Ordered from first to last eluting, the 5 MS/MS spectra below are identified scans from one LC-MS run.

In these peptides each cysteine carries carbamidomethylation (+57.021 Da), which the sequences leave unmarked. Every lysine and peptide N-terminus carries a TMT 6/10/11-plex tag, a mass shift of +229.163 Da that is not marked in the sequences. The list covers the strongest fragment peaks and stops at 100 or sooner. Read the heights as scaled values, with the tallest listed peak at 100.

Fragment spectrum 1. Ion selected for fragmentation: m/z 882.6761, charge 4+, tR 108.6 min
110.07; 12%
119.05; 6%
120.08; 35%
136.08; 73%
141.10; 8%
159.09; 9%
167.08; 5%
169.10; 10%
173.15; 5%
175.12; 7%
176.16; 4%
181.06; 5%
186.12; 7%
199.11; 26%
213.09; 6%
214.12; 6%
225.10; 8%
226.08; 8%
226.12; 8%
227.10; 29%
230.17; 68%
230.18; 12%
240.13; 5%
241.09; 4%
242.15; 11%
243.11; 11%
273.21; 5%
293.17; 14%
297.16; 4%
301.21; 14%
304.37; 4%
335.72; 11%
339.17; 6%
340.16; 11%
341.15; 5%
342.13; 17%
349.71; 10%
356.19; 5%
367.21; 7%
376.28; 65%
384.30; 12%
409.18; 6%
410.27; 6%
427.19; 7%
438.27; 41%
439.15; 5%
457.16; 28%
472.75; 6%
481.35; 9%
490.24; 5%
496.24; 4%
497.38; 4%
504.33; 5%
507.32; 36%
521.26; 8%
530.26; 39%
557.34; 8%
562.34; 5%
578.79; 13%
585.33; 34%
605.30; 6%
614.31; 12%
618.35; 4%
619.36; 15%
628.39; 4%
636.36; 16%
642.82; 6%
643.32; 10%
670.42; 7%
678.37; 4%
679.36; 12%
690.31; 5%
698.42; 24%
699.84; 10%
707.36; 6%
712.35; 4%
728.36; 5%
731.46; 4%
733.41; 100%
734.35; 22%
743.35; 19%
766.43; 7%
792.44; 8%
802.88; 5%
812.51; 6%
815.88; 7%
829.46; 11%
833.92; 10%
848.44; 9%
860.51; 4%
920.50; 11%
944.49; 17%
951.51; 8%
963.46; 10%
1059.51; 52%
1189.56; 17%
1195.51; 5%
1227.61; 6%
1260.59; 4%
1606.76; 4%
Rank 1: AHFIMDDPAGNSYLQNVYAPEDDPEMK as its M+2 isotope 98%
Molecular formula: C150[13C]8H235N35[15N]2O50S2
Protein: Zinc finger protein ZPR1 (ZPR1, O75312)
Residues: 401-427
Precursor neutral mass: 3526.675 Da (M+2 peak)
Interpreted peaks:
| m/z | ion |
|---|---|
| 110.07 | H immonium |
| 120.08 | F immonium |
| 136.08 | Y immonium |
| 141.10 | internal PA-CO |
| 169.10 | internal PA |
| 186.12 | internal NV-CO |
| 199.11 | internal PE-CO |
| 213.09 | internal DP |
| 214.12 | internal NV |
| 226.12 | internal PAG |
| 227.10 | internal PE |
| 230.17 | cleaved tag |
| 242.15 | internal LQ |
| 243.11 | internal QN |
| 273.21 | a1 |
| 293.17 | b3++ |
| 301.21 | b1 |
| 340.16 | internal PAGN |
| 341.15 | internal DPAG |
| 342.13 | internal PED |
| 349.71 | b4++ |
| 356.19 | internal LQN |
| 367.21 | y4++ |
| 376.28 | y1 |
| 410.27 | a2 |
| 427.19 | internal PAGNS |
| 438.27 | b2 |
| 457.16 | internal PEDD |
| 472.75 | b6++ |
| 507.32 | y2 |
| 521.26 | b7-H2O++ |
| 530.26 | b7++ |
| 557.34 | a3 |
| 578.79 | b8++ |
| 585.33 | b3 |
| 605.30 | b9-H2O++ |
| 614.31 | b9++ |
| 618.35 | y3-H2O |
| 636.36 | y3 |
| 642.82 | b10++ |
| 643.32 | b10++ iso1 |
| 670.42 | a4 |
| 698.42 | b4 |
| 699.84 | b11++ |
| 733.41 | y4 |
| 734.35 | b12-H2O++ |
| 743.35 | b12++ |
| 815.88 | b13-H2O++ |
| 829.46 | b5 |
| 848.44 | y5 |
| 944.49 | b6 |
| 963.46 | y6 |
| 1059.51 | b7 |
| 1189.56 | y8 |
| 1227.61 | b9 |
| 1260.59 | y9 |

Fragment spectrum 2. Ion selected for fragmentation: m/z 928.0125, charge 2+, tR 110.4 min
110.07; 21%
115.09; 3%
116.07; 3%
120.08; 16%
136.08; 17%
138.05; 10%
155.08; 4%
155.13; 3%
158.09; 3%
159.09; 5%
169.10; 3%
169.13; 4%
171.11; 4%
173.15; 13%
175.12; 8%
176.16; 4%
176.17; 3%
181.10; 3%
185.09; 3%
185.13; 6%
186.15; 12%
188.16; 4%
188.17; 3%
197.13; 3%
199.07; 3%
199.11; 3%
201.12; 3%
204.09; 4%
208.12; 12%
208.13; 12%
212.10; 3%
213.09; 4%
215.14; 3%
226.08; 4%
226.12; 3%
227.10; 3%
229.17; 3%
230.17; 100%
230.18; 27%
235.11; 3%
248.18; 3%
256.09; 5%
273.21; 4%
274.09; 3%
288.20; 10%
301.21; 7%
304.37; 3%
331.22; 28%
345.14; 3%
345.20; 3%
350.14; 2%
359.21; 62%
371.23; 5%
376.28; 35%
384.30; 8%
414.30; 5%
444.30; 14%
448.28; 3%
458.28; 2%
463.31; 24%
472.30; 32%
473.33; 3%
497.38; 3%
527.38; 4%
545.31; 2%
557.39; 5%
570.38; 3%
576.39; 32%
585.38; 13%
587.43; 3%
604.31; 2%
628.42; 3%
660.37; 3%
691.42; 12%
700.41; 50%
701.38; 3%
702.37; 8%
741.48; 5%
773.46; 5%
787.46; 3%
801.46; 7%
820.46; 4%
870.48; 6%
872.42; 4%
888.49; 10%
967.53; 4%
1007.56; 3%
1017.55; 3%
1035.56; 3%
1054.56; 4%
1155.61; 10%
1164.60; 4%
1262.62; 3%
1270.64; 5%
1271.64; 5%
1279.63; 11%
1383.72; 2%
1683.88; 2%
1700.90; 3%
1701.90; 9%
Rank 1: ELLDTSFEDLSK 99%
Molecular formula: C77[13C]8H137N15[15N]2O28
Protein: Ribonuclease P protein subunit p38 (RPP38, P78345)
Residues: 230-241
Precursor neutral mass: 1854.010 Da
Interpreted peaks:
| m/z | ion |
|---|---|
| 120.08 | F immonium |
| 201.12 | internal LS |
| 230.17 | cleaved tag |
| 235.11 | internal SF |
| 331.22 | a1 |
| 359.21 | b1 |
| 376.28 | y1 |
| 444.30 | a2 |
| 463.31 | y2 |
| 472.30 | b2 |
| 557.39 | a3 |
| 576.39 | y3 |
| 585.38 | b3 |
| 691.42 | y4 |
| 700.41 | b4 |
| 773.46 | a5 |
| 801.46 | b5 |
| 820.46 | y5 |
| 870.48 | b6-H2O |
| 888.49 | b6 |
| 967.53 | y6 |
| 1007.56 | a7 |
| 1017.55 | b7-H2O |
| 1035.56 | b7 |
| 1054.56 | y7 |
| 1155.61 | y8 |
| 1164.60 | b8 |
| 1270.64 | y9 |
| 1271.64 | y9 iso1 |
| 1279.63 | b9 |
| 1383.72 | y10 |

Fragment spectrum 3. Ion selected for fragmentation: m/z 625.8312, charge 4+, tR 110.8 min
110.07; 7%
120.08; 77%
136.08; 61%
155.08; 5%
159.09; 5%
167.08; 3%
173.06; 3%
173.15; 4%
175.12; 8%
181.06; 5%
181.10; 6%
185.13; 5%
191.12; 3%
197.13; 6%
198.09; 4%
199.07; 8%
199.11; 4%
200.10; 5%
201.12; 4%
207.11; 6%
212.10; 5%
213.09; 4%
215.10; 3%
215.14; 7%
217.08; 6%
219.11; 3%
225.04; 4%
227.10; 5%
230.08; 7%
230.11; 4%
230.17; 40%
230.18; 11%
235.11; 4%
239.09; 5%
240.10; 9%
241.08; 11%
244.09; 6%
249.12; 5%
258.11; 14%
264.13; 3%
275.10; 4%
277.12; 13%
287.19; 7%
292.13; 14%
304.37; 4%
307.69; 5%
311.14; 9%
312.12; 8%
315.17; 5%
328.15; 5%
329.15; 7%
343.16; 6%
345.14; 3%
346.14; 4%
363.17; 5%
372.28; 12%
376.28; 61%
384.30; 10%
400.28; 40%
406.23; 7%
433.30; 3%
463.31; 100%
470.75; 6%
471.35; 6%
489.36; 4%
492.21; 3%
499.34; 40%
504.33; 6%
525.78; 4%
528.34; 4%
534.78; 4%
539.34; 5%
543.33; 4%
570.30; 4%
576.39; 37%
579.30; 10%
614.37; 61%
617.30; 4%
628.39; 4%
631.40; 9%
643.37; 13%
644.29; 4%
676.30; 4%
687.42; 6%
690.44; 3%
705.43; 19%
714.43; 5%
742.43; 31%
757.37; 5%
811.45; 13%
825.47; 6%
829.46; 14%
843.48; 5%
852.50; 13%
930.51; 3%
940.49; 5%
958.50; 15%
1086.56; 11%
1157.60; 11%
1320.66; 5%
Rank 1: GIVDQSQ(+0.98)QAYQEAFEISK 98%
Molecular formula: C105[13C]8H176N24[15N]2O37
Protein: 14-3-3 protein zeta/delta (YWHAZ, P63104)
Residues: 140-157
Precursor neutral mass: 2499.296 Da
Interpreted peaks:
| m/z | ion |
|---|---|
| 120.08 | F immonium |
| 136.08 | Y immonium |
| 191.12 | internal AF-CO |
| 199.07 | internal SQ(+0.98)-H2O |
| 200.10 | internal QA |
| 201.12 | internal IS |
| 207.11 | internal AY-CO |
| 215.10 | internal VD |
| 217.08 | internal SQ(+0.98) |
| 219.11 | internal AF |
| 230.11 | internal Q(+0.98)Q-CO |
| 230.17 | cleaved tag |
| 235.11 | internal AY |
| 244.09 | internal DQ |
| 249.12 | internal FE-CO |
| 258.11 | internal Q(+0.98)Q |
| 264.13 | internal YQ-CO |
| 277.12 | internal FE |
| 287.19 | b1 |
| 292.13 | internal YQ |
| 329.15 | internal Q(+0.98)QA |
| 343.16 | internal VDQ |
| 345.14 | internal QSQ(+0.98) |
| 363.17 | internal QAY |
| 372.28 | a2 |
| 376.28 | y1 |
| 400.28 | b2 |
| 463.31 | y2 |
| 471.35 | a3 |
| 492.21 | internal Q(+0.98)QAY |
| 499.34 | b3 |
| 576.39 | y3 |
| 614.37 | b4 |
| 687.42 | y4-H2O |
| 705.43 | y4 |
| 714.43 | a5 |
| 742.43 | b5 |
| 811.45 | b6-H2O |
| 829.46 | b6 |
| 852.50 | y5 |
| 930.51 | a7 |
| 940.49 | b7-H2O |
| 958.50 | b7 |
| 1086.56 | b8 |
| 1157.60 | b9 |
| 1320.66 | b10 |

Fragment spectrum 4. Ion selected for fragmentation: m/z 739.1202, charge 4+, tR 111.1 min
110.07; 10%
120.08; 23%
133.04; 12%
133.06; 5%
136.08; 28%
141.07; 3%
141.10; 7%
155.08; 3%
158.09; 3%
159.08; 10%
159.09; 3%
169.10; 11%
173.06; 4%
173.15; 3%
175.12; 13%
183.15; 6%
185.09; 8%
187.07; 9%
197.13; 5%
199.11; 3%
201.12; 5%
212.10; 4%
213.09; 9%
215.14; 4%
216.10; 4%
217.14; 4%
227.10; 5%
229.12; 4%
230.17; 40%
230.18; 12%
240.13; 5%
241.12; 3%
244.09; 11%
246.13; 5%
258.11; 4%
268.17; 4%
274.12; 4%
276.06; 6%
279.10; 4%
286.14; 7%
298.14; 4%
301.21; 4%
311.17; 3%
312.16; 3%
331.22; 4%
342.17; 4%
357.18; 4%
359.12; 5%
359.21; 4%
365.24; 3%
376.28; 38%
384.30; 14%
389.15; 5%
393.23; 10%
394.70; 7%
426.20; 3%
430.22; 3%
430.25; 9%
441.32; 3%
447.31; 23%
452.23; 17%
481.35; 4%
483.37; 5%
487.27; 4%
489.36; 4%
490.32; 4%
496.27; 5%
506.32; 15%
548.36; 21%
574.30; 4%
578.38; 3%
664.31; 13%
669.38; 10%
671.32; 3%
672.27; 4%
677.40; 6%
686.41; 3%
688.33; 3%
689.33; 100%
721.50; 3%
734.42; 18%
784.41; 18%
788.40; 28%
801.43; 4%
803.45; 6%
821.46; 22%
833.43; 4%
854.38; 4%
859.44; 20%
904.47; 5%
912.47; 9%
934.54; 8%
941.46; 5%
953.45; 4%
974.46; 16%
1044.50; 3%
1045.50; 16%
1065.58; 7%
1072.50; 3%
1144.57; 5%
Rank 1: AEGSDVAN(+0.98)AVLDGADCIMLSGETAK 99%
Molecular formula: C117[13C]8H207N29[15N]2O46S2
Protein: Pyruvate kinase PKM (PKM, P14618)
Residues: 343-367
Precursor neutral mass: 2952.452 Da
Interpreted peaks:
| m/z | ion |
|---|---|
| 133.04 | C(cam) immonium |
| 230.17 | cleaved tag |
| 244.09 | internal DGA |
| 258.11 | internal AN(+0.98)A |
| 286.14 | internal DVA |
| 301.21 | b1 |
| 357.18 | internal VAN(+0.98)A |
| 359.12 | internal DGAD |
| 376.28 | y1 |
| 389.15 | internal DCI |
| 430.25 | b2 |
| 447.31 | y2 |
| 487.27 | b3 |
| 548.36 | y3 |
| 574.30 | b4 |
| 671.32 | b5-H2O |
| 677.40 | y4 |
| 689.33 | b5 |
| 734.42 | y5 |
| 788.40 | b6 |
| 803.45 | y6-H2O |
| 821.46 | y6 |
| 859.44 | b7 |
| 934.54 | y7 |
| 974.46 | b8 |
| 1045.50 | b9 |
| 1065.58 | y8 |
| 1144.57 | b10 |

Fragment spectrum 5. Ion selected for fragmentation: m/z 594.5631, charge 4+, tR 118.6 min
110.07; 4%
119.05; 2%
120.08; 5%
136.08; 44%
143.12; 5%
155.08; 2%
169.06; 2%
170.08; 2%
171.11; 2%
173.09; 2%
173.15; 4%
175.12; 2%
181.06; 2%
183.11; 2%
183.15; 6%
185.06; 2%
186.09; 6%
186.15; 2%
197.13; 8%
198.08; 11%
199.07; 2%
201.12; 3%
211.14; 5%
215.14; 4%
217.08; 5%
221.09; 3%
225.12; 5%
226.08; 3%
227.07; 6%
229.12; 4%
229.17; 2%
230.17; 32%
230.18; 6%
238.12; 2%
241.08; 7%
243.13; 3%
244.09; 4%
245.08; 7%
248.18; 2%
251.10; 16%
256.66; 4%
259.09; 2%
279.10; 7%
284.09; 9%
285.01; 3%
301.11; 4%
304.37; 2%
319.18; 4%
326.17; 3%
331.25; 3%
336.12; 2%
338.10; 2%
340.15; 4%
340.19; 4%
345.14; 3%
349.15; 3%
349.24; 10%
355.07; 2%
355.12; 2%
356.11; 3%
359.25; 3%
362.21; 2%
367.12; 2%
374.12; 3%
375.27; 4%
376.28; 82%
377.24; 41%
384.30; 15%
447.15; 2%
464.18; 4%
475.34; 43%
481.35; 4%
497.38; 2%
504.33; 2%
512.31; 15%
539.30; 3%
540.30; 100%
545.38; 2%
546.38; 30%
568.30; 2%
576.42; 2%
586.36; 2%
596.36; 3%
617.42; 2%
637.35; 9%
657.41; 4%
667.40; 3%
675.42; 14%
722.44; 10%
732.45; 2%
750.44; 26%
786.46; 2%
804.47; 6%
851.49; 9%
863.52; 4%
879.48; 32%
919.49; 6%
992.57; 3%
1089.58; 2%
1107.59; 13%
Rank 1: FYPLEIDYGQDEEAVK as its M+1 isotope 99%
Molecular formula: C104[13C]8H166N20[15N]2O34
Protein: Poly [ADP-ribose] polymerase 1 (PARP1, P09874)
Residues: 638-653
Precursor neutral mass: 2374.223 Da (M+1 peak)
Interpreted peaks:
| m/z | ion |
|---|---|
| 120.08 | F immonium |
| 136.08 | Y immonium |
| 143.12 | internal AV-CO |
| 171.11 | internal AV |
| 183.15 | internal PL-CO |
| 186.09 | internal GQ |
| 201.12 | internal ID-CO |
| 211.14 | internal PL |
| 215.14 | internal LE-CO |
| 217.08 | internal DE-CO |
| 221.09 | internal YG |
| 225.12 | internal LE-H2O |
| 227.07 | internal DE-H2O |
| 229.12 | internal ID |
| 230.17 | cleaved tag |
| 241.08 | internal EE-H2O |
| 243.13 | internal LE |
| 244.09 | internal QD |
| 245.08 | internal DE |
| 251.10 | internal DY-CO |
| 259.09 | internal EE |
| 279.10 | internal DY |
| 301.11 | internal GQD |
| 336.12 | internal DYG |
| 340.19 | internal PLE |
| 349.15 | internal YGQ |
| 349.24 | a1 |
| 356.11 | internal DEE-H2O |
| 359.25 | y1-NH3 |
| 374.12 | internal DEE |
| 376.28 | y1 |
| 377.24 | b1 |
| 464.18 | internal DYGQ |
| 475.34 | y2 |
| 512.31 | a2 |
| 540.30 | b2 |
| 546.38 | y3 |
| 568.30 | internal PLEID |
| 637.35 | b3 |
| 657.41 | y4-H2O |
| 675.42 | y4 |
| 722.44 | a4 |
| 750.44 | b4 |
| 786.46 | y5-H2O |
| 804.47 | y5 |
| 851.49 | a5 |
| 879.48 | b5 |
| 919.49 | y6 |
| 992.57 | b6 |
| 1089.58 | b7-H2O |
| 1107.59 | b7 |

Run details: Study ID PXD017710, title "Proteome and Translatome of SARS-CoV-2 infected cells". Organism of origin: Homo sapiens. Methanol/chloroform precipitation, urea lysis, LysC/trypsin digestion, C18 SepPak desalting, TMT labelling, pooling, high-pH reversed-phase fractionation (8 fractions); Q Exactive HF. Peptides were generated by digestion with trypsin. The instrument was Q Exactive HF, and the fragmentation method was HCD.